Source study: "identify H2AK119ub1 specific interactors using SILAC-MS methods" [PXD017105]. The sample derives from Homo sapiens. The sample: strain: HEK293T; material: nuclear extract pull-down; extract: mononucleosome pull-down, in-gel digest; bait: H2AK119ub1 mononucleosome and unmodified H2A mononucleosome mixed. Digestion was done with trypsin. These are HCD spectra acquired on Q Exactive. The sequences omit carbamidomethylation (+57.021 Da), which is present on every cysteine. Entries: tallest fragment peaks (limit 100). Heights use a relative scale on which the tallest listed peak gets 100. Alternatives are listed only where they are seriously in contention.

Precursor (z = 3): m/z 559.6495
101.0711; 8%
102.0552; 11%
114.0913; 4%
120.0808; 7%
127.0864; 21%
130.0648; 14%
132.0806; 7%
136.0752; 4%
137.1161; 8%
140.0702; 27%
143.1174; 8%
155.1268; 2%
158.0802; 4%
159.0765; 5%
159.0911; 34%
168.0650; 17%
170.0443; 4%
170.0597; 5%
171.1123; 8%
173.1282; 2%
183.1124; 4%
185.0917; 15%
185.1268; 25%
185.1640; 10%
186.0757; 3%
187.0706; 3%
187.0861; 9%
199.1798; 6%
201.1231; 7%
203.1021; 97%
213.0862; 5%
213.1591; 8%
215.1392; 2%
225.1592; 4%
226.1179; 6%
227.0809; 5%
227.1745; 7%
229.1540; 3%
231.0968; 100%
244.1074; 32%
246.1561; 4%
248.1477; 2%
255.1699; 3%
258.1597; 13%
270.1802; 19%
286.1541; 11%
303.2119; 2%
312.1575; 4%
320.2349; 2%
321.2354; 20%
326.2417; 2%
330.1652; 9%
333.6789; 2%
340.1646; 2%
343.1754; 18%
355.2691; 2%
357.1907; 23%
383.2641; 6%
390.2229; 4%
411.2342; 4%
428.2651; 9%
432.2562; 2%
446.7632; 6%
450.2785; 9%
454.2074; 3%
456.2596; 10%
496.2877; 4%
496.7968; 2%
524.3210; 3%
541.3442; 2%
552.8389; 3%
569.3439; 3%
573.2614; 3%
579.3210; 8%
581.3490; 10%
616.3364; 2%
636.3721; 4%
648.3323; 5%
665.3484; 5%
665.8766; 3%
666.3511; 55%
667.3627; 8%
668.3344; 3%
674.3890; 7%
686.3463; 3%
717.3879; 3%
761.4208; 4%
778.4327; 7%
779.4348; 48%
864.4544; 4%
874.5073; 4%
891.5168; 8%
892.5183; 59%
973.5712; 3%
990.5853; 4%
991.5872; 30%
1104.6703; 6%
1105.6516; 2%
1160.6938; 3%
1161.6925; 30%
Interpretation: TEVWGLVLLSEEK(+8)R(+10)
Posterior probability: 0.99
Monoisotopic mass: 1675.9264 Da | Bonds covered: 12 of 13 | Protein's organism: Homo sapiens | Measured neutral mass: 1675.927 Da | Order not shown by the fragments: T1-E2
Marked peaks: [(102.06, "immonium E"), (143.12, "internal GL-CO"), (159.09, "immonium W"), (171.11, "internal GL"), (173.13, "internal LS-CO"), (183.11, "internal LS-H2O"), (185.13, "y1"), (185.16, "internal LV-CO"), (199.18, "internal LL-CO"), (201.12, "internal LS"), (203.10, "a2"), (213.09, "b2-H2O"), (213.16, "internal LV"), (227.17, "internal LL"), (231.10, "b2"), (244.11, "internal WG"), (258.16, "internal VW-CO"), (270.18, "internal GLV"), (286.15, "internal VW"), (312.16, "b3-H2O"), (321.24, "y2"), (326.24, "internal LVL"), (330.17, "b3"), (333.68, "y5++"), (343.18, "internal VWG"), (357.19, "internal WGL"), (383.26, "internal GLVL"), (390.22, "y6++"), (446.76, "y7++"), (450.28, "y3"), (456.26, "internal VWGL"), (552.84, "y9++"), (573.26, "b5"), (579.32, "y4"), (581.35, "y10++"), (665.88, "y11-NH3++"), (666.35, "y5"), (668.33, "b6-H2O"), (674.39, "y11++"), (686.35, "b6"), (761.42, "y6-H2O"), (779.43, "y6"), (874.51, "y7-H2O"), (892.52, "y7"), (973.57, "y8-H2O"), (991.59, "y8"), (1104.67, "y9"), (1161.69, "y10")]